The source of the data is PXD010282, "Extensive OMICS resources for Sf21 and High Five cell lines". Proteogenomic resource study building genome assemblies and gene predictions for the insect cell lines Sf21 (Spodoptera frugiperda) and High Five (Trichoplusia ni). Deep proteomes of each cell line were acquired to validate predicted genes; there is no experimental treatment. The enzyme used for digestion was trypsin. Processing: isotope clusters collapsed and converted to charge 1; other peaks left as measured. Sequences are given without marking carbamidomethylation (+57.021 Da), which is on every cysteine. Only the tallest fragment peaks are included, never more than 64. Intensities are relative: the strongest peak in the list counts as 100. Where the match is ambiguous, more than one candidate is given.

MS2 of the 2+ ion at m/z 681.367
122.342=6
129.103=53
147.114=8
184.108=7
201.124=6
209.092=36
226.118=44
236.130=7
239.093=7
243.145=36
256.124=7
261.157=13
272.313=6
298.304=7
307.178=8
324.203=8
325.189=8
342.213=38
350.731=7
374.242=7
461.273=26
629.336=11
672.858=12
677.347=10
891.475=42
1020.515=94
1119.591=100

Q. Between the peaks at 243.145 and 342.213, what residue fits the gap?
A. Here the gap is 99.068, a match for valine (V) with its residue mass of 99.068.

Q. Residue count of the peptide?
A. 12 residues in total.

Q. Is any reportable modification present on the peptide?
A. Negative.

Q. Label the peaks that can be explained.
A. {"147.114": "y(1)+", "261.157": "y(2)+", "374.242": "y(3)+", "461.273": "y(4)+", "677.347": "y(6)+", "891.475": "y(8)+", "1020.515": "y(9)+", "1119.591": "y(10)+", "243.145": "b(2)+", "342.213": "b(3)+", "129.103": "y(1)-H2O+", "226.118": "b(2)-NH3+", "324.203": "b(3)-H2O+", "325.189": "b(3)-NH3+", "672.858": "precursor-NH3++", "201.124": "LS internal"}

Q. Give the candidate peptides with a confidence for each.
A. NKVETLSESLNK
Confidence: confident
Not ruled out: none close